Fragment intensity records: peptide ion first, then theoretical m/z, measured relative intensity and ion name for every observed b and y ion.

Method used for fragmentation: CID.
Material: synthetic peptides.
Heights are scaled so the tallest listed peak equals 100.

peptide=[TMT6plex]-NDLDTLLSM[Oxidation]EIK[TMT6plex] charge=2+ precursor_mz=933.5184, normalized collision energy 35
376.276 2 y1
459.240 4 b2
489.360 2 y2
687.351 8 b4
901.483 100 b6
965.554 1 y6
1014.567 3 b7
1179.686 4 y8
1377.677 1 b10
1407.797 2 y10
1490.761 1 b11

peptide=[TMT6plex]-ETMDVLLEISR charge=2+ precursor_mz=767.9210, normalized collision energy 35
262.151 1 y2
359.213 16 b1
375.235 18 y3
460.260 11 b2
504.278 6 y4
591.301 6 b3
617.362 7 y5
706.328 100 b4
730.446 12 y6
805.396 31 b5
829.514 90 y7
918.480 40 b6
944.541 13 y8
1031.564 18 b7
1075.582 12 y9
1160.607 39 b8
1176.629 30 y10
1273.691 6 b9
1360.723 7 b10

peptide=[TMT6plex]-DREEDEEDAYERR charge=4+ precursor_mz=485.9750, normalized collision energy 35
166.114 11 y2^2+
175.119 5 y1
230.635 2 y3^2+
251.153 2 b2^2+
312.167 2 y4^2+
313.482 4 y7^3+
331.220 3 y2
345.197 3 b1
347.685 100 y5^2+
356.497 2 y8^3+
380.195 2 b4^2+
405.199 12 y6^2+
437.709 15 b5^2+
460.263 6 y3
469.720 13 y7^2+
502.230 7 b6^2+
532.901 5 y12^3+
534.241 7 y8^2+
566.751 13 b7^2+
589.594 8 b12^3+
591.755 5 y9^2+
623.326 1 y4
624.265 66 b8^2+
656.276 1 y10^2+
659.783 11 b9^2+
720.797 2 y11^2+
741.315 3 b10^2+
805.836 13 b11^2+

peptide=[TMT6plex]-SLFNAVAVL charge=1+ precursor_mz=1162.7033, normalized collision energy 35
430.286 2 b2
577.355 5 b3
691.398 12 b4
762.435 30 b5
861.503 57 b6
932.540 71 b7
1031.609 100 b8

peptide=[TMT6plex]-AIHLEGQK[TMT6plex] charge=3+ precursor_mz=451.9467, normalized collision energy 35
252.671 2 y2^2+
276.179 70 b3^2+
281.182 2 y3^2+
301.207 3 b1
332.721 47 b4^2+
345.703 2 y4^2+
376.276 46 y1
397.242 86 b5^2+
402.245 18 y5^2+
414.291 27 b2
425.753 27 b6^2+
470.774 3 y6^2+
489.782 23 b7^2+
504.334 17 y2
527.316 3 y7^2+
551.350 81 b3
561.356 100 y3
664.434 8 b4
690.398 46 y4
793.477 2 b5
803.482 4 y5

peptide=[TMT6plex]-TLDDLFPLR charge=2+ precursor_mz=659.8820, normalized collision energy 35
331.218 5 b1
385.256 5 y3
444.302 4 b2
532.324 4 y4
559.329 44 b3
645.408 100 y5
674.356 75 b4
760.435 42 y6
787.440 14 b5
875.462 5 y7
934.508 30 b6
988.546 8 y8
1031.561 2 b7
1144.645 9 b8

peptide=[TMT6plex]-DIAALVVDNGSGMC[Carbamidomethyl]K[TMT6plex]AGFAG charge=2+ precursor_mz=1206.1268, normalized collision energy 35
345.197 11 b1
458.281 23 b2
529.318 46 b3
600.355 70 b4
693.329 3 y12^2+
713.440 100 b5
779.461 10 y6
800.376 2 y14^2+
812.508 100 b6
849.911 3 y15^2+
906.453 1 y16^2+
911.576 58 b7
939.492 14 y7
941.971 3 y17^2+
977.490 6 y18^2+
995.529 34 b15^2+
1026.603 91 b8
1031.047 55 b16^2+
1034.032 18 y19^2+
1059.558 46 b17^2+
1070.532 11 y8
1127.554 29 y9
1133.092 44 b18^2+
1140.646 26 b9
1168.611 47 b19^2+
1214.586 8 y10
1271.607 82 y11
1284.700 8 b11
1341.721 3 b12
1385.650 72 y12
1472.762 5 b13
1500.677 46 y13
1599.746 47 y14
1632.792 3 b14
1698.814 29 y15
1811.898 12 y16
1882.935 9 y17
1953.972 9 y18
1990.050 1 b15

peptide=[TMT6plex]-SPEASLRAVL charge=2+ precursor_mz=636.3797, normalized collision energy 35
231.170 4 y2
302.207 2 y3
317.202 41 b1
414.255 35 b2
458.309 4 y4
478.282 11 y9^2+
485.780 45 b7^2+
521.298 25 b8^2+
543.298 36 b3
570.832 73 b9^2+
571.393 42 y5
614.335 19 b4
658.425 4 y6
701.367 18 b5
729.462 41 y7
814.451 11 b6
858.504 4 y8
955.557 100 y9
1041.589 2 b8

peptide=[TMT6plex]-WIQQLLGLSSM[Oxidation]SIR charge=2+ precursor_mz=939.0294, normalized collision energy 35
416.250 50 b1
529.334 50 b2
657.392 25 b3
785.451 50 b4
866.440 50 y8
898.535 100 b5
979.524 25 y9
1011.619 75 b6
1068.640 25 b7
1181.724 50 b8
1348.725 25 y12
1461.809 25 y13

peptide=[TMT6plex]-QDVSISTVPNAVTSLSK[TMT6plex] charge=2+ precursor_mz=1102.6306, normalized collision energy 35
376.276 40 y1
463.308 4 y2
473.256 20 b2
524.814 1 y8^2+
572.324 7 b3
576.392 6 y3
622.874 4 y10^2+
659.356 30 b4
663.424 12 y4
673.398 3 y11^2+
764.472 17 y5
772.440 34 b5
773.456 2 y13^2+
816.972 9 y14^2+
859.472 15 b6
863.540 4 y6
866.506 8 y15^2+
924.020 15 y16^2+
934.577 22 y7
960.520 25 b7
1048.620 7 y8
1059.588 100 b8
1145.673 93 y9
1156.641 10 b9
1244.741 4 y10
1341.721 1 b11
1345.789 11 y11
1432.821 25 y12
1440.790 1 b12
1541.837 3 b13
1545.905 10 y13
1632.937 7 y14
1732.005 2 y15
1828.985 13 b16
1847.032 3 y16

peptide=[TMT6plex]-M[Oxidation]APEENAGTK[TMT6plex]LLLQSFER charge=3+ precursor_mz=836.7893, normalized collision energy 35
853.494 50 y13^2+
1031.062 100 y16^2+
1066.581 100 y17^2+
1146.530 50 b9
1167.624 100 b17^2+

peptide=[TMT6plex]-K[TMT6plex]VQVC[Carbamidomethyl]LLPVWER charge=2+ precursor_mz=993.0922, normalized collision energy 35
400.227 2 y6^2+
456.769 9 y7^2+
490.241 12 y3
586.318 7 y9^2+
587.428 68 b1
589.309 9 y4
593.873 37 b6^2+
650.348 72 y10^2+
686.497 100 b2
698.941 5 b8^2+
699.882 11 y11^2+
748.475 25 b9^2+
799.446 21 y6
814.555 46 b3
841.515 5 b10^2+
906.036 25 b11^2+
912.530 18 y7
913.624 44 b4
1072.561 26 y8
1073.654 54 b5
1171.629 14 y9
1186.738 32 b6
1299.822 77 b7
1396.875 4 b8
1398.756 26 y11
1495.943 7 b9
1811.065 7 b11

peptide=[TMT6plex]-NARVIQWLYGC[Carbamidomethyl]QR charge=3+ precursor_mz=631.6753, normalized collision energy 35
286.179 19 b3^2+
303.178 3 y2
335.714 5 b4^2+
342.150 5 y5^2+
344.213 8 b1
392.256 8 b5^2+
415.250 8 b2
456.285 32 b6^2+
463.208 19 y3
491.732 8 y7^2+
520.230 35 y4
549.325 59 b7^2+
555.761 14 y8^2+
571.351 3 b3
605.867 100 b8^2+
612.303 70 y9^2+
670.420 5 b4
683.293 81 y5
687.398 70 b9^2+
715.909 35 b10^2+
739.888 11 y11^2+
775.406 16 y12^2+
783.504 19 b5
795.924 11 b11^2+
796.377 62 y6
859.954 35 b12^2+
911.562 8 b6
982.456 30 y7
1097.642 5 b7
1110.515 11 y8
1210.726 8 b8
1223.599 3 y9

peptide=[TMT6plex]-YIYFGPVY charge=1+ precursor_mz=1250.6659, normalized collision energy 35
393.234 14 b1
506.318 35 b2
669.381 35 b3
745.356 3 y6
816.449 42 b4
858.440 4 y7
873.471 38 b5
970.524 3 b6
1069.592 100 b7